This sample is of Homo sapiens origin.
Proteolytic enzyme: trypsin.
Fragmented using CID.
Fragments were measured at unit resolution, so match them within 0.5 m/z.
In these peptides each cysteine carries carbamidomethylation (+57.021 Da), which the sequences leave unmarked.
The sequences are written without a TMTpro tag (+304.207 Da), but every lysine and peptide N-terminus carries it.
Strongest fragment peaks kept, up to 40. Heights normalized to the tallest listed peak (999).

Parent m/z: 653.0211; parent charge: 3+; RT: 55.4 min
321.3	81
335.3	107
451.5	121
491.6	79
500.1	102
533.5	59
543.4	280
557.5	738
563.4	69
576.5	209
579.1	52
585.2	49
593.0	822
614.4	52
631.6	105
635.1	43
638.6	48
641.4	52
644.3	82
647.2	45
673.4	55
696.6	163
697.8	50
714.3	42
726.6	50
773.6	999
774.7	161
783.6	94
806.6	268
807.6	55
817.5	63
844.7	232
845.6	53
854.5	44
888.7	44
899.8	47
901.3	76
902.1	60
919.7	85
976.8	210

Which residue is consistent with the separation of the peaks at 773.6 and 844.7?
Between the peaks lies a gap of 71.1, matching alanine (A), for which the residue mass is 71.0.

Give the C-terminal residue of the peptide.
Residue: arginine (R).

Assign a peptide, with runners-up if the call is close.
- EGSLDLGHAPLGPYAR (confidence 0.99)

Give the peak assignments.
y5 (563.4), y7 (773.6), y8 (844.7), y11^2 (576.5), b5 (806.6), b6 (919.7), b7 (976.8), b8^2 (557.5), b9^2 (593.0), b12^2 (726.6), y7 13C (774.7), b5 13C (807.6), y8 13C (845.6)

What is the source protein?
Transmembrane protein 102 (TMEM102, Q8N9M5), residues 96 to 111.

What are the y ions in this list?
y5, y7, y8 and y11.

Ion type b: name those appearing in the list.
b5, b6, b7, b8, b9 and b12.